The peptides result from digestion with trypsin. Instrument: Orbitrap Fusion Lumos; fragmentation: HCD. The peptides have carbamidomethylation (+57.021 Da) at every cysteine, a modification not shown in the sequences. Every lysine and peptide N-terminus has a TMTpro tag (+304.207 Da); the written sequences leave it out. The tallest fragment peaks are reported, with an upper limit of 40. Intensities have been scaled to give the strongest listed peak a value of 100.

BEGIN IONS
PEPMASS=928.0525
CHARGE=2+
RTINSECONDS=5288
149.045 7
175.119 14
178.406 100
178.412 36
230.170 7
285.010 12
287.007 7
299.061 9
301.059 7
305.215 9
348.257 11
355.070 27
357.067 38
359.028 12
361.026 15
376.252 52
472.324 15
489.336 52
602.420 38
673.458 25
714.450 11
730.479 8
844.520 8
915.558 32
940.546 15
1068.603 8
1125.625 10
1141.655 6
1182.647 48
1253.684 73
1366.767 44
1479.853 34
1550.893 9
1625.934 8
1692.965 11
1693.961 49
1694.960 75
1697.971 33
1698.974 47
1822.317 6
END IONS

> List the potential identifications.
ALIAGGGAPEIELALR (confidence 99%)

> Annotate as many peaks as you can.
y1 at 175.119; whole tag at 305.215; a1 at 348.257; b1 at 376.252; y4 at 472.324; b2 at 489.336; b3 at 602.420; b4 at 673.458; y6 at 714.450; b5 at 730.479; b7 at 844.520; b8 at 915.558; y8 at 940.546; y10 at 1068.603; y11 at 1125.625; b10 at 1141.655; y12 at 1182.647; y13 at 1253.684; y14 at 1366.767; y15 at 1479.853

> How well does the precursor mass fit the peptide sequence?
m/z (calc) = 928.0522; error = +0.3 ppm.

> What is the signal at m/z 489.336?
m/z 489.336 = b2; the first 2 residues (AL), charge 1+.

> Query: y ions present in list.
y1, y4, y6, y8, y10, y11, y12, y13, y14 and y15.